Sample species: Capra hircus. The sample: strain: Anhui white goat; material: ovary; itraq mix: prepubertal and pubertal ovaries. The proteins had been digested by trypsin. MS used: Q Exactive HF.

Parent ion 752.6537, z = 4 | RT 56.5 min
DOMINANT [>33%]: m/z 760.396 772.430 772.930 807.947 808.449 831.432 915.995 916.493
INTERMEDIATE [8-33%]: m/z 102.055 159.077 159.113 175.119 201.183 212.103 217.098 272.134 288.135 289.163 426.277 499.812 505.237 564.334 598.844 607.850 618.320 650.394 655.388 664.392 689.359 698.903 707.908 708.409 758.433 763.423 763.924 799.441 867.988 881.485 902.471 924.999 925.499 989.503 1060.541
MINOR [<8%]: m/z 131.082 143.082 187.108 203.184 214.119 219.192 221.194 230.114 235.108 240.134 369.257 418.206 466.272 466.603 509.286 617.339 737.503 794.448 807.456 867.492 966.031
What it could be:
  (+304.21)-K(+304.21)NFESLSEAFSVASAAAALSENR 0.99
Modifications: an iTRAQ 8-plex tag on the N-terminus and an iTRAQ 8-plex tag on K1
Molecular formula: C117[13C]14H211N35[15N]2O43
Calculated mass: 3006.5872 Da
Precursor mass error: -0.5 ppm
Share of listed intensity explained: 91%
Fragment assignments: 808.449 (b9^2 M+1), 772.930 (b8^2 M+1), 807.947 (b9^2), 772.430 (b8^2), 916.493 (b11-17^2), 760.396 (y7), 915.995 (b11-18^2), 831.432 (y8), 689.359 (y6), 505.237 (y4), 664.392 (b6^2), 607.850 (b5^2), 564.334 (b4^2), 763.924 (b8-17^2), 763.423 (b8-18^2), 708.409 (b7^2 M+1), 707.908 (b7^2), 618.320 (y5), 698.903 (b7-18^2), 289.163 (y2), 989.503 (y10), 925.499 (b11^2 M+1), 175.119 (y1), 1060.541 (y11), 881.485 (b10^2), 598.844 (b5-18^2), 902.471 (y9), 655.388 (b6-18^2), 924.999 (b11^2), 159.113 (internal-SV-28), 272.134 (y2-17), 159.077 (internal-AS), 102.055 (immonium E), 217.098 (internal-FS-18), 799.441 (b9-17^2), 212.103 (internal-ASA-18), 499.812 (b3^2), 426.277 (b2^2), 418.206 (y3), 214.119 (internal-AAA), 187.108 (internal-SV), 143.082 (internal-AA), 230.114 (internal-ASA), 369.257 (b1^2), 966.031 (b12-17^2), 737.503 (b1), 131.082 (internal-AS-28), 235.108 (internal-FS)